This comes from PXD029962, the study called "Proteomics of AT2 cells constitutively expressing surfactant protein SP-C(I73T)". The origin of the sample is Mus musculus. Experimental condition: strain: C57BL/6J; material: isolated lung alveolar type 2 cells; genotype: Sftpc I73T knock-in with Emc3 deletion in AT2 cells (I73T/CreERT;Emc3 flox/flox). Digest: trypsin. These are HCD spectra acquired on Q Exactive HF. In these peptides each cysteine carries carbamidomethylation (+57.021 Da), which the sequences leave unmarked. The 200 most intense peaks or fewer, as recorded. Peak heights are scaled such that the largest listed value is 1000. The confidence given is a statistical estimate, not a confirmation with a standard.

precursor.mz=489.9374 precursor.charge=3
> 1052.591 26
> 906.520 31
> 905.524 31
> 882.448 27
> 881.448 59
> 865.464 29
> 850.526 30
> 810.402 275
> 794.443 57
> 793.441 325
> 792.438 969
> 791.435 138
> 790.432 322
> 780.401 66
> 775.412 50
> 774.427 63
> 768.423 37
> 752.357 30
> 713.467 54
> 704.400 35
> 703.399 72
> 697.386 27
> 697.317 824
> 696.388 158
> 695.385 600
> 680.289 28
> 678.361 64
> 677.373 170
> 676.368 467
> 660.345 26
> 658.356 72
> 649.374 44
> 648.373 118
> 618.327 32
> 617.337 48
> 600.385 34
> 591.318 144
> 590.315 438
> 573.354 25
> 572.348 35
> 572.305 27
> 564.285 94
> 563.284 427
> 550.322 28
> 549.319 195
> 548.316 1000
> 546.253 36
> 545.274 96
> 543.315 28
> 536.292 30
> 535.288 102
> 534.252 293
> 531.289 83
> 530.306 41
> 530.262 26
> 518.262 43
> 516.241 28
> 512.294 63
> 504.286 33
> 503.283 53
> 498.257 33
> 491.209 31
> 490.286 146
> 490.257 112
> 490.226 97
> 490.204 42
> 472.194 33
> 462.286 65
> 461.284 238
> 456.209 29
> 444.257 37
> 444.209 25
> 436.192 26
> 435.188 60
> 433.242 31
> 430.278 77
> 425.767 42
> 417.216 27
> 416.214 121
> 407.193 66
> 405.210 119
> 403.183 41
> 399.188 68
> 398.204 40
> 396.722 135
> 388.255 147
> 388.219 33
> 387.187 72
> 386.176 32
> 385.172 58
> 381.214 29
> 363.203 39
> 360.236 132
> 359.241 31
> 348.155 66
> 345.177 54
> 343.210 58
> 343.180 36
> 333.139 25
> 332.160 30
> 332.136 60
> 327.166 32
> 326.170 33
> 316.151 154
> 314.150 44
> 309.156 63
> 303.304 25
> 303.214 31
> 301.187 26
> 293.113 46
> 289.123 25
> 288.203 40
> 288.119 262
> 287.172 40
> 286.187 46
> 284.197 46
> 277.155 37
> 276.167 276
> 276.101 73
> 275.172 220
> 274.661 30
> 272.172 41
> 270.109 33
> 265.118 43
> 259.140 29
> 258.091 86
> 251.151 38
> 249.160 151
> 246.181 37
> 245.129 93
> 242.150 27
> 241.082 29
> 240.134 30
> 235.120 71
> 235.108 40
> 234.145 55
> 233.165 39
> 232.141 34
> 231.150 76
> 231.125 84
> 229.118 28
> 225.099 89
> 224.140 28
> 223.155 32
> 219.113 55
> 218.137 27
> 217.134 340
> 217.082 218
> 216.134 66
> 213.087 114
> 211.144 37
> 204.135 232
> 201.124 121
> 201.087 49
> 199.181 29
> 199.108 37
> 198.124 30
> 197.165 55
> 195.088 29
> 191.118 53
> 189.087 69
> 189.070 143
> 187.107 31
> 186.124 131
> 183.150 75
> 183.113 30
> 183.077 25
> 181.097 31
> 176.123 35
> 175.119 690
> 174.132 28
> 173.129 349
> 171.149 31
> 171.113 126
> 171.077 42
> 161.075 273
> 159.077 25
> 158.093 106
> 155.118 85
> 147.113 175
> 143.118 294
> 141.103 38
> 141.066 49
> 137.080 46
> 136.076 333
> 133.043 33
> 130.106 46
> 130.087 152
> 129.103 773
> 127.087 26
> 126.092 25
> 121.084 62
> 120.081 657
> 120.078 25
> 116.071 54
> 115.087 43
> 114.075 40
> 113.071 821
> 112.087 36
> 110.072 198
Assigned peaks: y5 = 548.316, y7 = 792.438, y1 = 175.119, imm F = 120.081, y6 = 695.385, b6 = 676.368, b5 = 563.284, y7 M+1 = 793.441, int SEA = 288.119, y4 = 461.284, y5 M+1 = 549.319, b6 M+1 = 677.373, y6 M+1 = 696.388, y7²⁺ = 396.722, y3 = 360.236, b4 = 416.214, a6 = 648.373, y1-NH3 = 158.093, a5 = 535.288, b5-H2O = 545.274, b5 M+1 = 564.285, y5-NH3 = 531.289, b6-H2O = 658.356, b4-NH3 = 399.188, int EAF = 348.155, b2 = 216.134, y4 M+1 = 462.286, y6-NH3 = 678.361, y7-H2O = 774.427, imm F M+1 = 121.084, int SEAF = 435.188, y3-NH3 = 343.210, y7 M+2 = 794.443, b3 = 345.177, y7-NH3 = 775.412, y2-NH3 = 286.187, a6 M+1 = 649.374, int PFS-H2O = 314.150, y5-H2O = 530.306, b4-H2O = 398.204, int TGK = 287.172, y4-NH3 = 444.257, b2-NH3 = 199.108, imm R-NH3 = 112.087, b5-NH3 = 546.253, y1 M+1 = 176.123, a4 = 388.219, int SEA-H2O = 270.109, b3-H2O = 327.166, y11-NH3²⁺ = 618.327, y2 = 303.214, y8 = 905.524, y8 M+1 = 906.520, b2-H2O = 198.124, int PFS = 332.160, y5²⁺ = 274.661, a5 M+1 = 536.292, y5 M+2 = 550.322, y6 M+2 = 697.386, b4 M+1 = 417.216, y9 = 1052.591, int SEAF M+1 = 436.192, int SEA M+1 = 289.123
Potential peptides: {"KSEAFLPFSTGKR": "99%"}
Precursor mass error: +1.5 ppm
Intensity explained: 40%
Bond coverage: 11 of 12
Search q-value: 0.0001
Order not shown by the fragments: K1-S2
Probable second peptide in the scan: GMSISDLAGK, charge 2, m/z 489.75; its peaks: y1 = 147.113, b2 = 189.070, y2 = 204.135, y3 = 275.172, b3 = 276.101, y4 = 388.255, y5 = 503.283, y6 = 590.315, y7 = 703.399, y8 = 790.432